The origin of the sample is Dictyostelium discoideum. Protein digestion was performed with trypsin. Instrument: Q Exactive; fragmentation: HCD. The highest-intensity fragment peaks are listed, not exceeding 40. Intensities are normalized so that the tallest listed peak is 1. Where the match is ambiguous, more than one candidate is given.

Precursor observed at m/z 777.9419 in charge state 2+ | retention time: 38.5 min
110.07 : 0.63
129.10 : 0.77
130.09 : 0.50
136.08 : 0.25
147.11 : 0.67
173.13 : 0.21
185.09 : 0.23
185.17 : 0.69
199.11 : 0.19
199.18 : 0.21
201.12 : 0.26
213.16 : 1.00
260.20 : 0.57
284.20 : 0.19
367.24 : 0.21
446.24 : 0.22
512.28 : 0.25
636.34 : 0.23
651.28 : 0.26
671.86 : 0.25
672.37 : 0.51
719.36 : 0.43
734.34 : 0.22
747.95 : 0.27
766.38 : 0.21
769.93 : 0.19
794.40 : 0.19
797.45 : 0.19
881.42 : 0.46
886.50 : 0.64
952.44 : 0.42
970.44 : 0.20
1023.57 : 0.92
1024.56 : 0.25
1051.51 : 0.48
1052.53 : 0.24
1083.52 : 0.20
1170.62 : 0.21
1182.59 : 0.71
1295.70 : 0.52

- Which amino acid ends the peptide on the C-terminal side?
  The residue is lysine (K).

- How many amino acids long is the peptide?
  The peptide has 14 residues.

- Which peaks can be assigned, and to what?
  147.11 [y1], 260.20 [y2], 886.50 [y8], 1023.57 [y9], 512.28 [y9²⁺], 1170.62 [y10], 636.34 [y11²⁺], 671.86 [y12²⁺], 213.16 [b2], 284.20 [b3], 1182.59 [b11], 129.10 [y1-H2O], 130.09 [y1-NH3], 367.24 [b4-H2O], 185.17 [a2], 110.07 [immonium H]

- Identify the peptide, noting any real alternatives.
  VLATFHQANAELLK
Match confidence: 99%

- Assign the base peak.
  m/z 213.16 is due to b2, that is, the first 2 residues (VL), charge 1+.

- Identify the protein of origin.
  Delta-1-pyrroline-5-carboxylate dehydrogenase, mitochondrial (DDB_G0283293, Q54RA2), residues 79 to 92.

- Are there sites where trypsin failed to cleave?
  Missed sites: 0.

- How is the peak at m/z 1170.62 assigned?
  The peak at m/z 1170.62 is y10: the last 10 residues (FHQANAELLK), charge 1+.